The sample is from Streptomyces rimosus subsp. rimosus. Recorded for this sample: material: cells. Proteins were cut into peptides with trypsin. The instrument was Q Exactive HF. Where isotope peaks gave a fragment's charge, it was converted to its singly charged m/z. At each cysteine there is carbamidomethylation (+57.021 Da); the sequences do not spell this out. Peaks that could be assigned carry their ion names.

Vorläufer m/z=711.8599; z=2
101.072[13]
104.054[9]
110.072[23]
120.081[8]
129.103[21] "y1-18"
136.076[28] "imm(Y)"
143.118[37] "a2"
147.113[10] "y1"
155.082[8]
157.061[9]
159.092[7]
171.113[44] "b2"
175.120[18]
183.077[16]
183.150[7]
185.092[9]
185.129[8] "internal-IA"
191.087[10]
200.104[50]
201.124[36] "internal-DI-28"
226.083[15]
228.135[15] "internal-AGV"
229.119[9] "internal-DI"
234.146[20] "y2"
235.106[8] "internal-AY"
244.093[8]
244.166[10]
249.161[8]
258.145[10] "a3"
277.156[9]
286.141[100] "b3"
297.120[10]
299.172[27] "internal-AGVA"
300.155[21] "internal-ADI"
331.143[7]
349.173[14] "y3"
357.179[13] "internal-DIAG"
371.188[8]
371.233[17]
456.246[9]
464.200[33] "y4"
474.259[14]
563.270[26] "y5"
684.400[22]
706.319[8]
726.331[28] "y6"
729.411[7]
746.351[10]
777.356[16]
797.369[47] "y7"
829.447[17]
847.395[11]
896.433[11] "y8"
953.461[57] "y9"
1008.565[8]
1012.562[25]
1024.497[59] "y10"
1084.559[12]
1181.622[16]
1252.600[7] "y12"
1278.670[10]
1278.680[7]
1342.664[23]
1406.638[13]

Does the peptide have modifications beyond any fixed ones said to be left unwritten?
None to report.

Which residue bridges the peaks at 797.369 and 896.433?
That is a gap of 99.064, so it matches valine (V) (residue mass 99.068).

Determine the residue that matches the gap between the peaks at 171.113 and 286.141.
It works out to 115.028, which fits aspartate (D) (residue mass 115.027).

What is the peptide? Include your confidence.
#1 VADIAGVAYVDDSK [0.99]

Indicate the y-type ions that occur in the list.
y1, y2, y3, y4, y5, y6, y7, y8, y9, y10 and y12.

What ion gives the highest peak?
You are looking at b3 at m/z 286.141, which corresponds to the first 3 residues (VAD), charge 1+.

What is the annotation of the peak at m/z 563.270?
m/z 563.270 is y5: the last 5 residues (VDDSK), charge 1+.

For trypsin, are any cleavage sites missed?
None present.